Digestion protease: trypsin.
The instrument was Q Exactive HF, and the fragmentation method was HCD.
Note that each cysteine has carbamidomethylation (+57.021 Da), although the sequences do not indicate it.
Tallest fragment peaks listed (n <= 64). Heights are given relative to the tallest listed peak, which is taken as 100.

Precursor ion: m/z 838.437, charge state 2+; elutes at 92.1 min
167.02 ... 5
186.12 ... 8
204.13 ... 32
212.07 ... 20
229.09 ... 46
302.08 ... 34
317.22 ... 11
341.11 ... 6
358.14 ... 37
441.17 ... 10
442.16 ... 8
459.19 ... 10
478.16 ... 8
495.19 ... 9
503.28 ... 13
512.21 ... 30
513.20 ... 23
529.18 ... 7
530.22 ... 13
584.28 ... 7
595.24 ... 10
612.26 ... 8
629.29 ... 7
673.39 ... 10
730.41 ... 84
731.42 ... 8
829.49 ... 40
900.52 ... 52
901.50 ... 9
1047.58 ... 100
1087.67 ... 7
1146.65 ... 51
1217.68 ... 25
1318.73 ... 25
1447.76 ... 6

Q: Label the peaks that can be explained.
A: 186.12: y(2)-H2O, 204.13: y(2), 212.07: b(2)-NH3, 229.09: b(2), 317.22: y(3), 341.11: b(3)-NH3, 358.14: b(3), 441.17: b(4)-H2O, 442.16: b(4)-NH3, 459.19: b(4), 503.28: y(5), 512.21: b(5)-H2O, 513.20: b(5)-NH3, 530.22: b(5), 612.26: b(6)-NH3, 629.29: b(6), 673.39: y(7), 730.41: y(8), 829.49: y(9), 900.52: y(10), 1047.58: y(11), 1146.65: y(12), 1217.68: y(13), 1318.73: y(14), 1447.76: y(15)

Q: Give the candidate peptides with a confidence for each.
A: NNETAVFAVGGLGEIGK
Confidence: secure, 99%

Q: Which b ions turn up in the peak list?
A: b2, b3, b4, b5 and b6.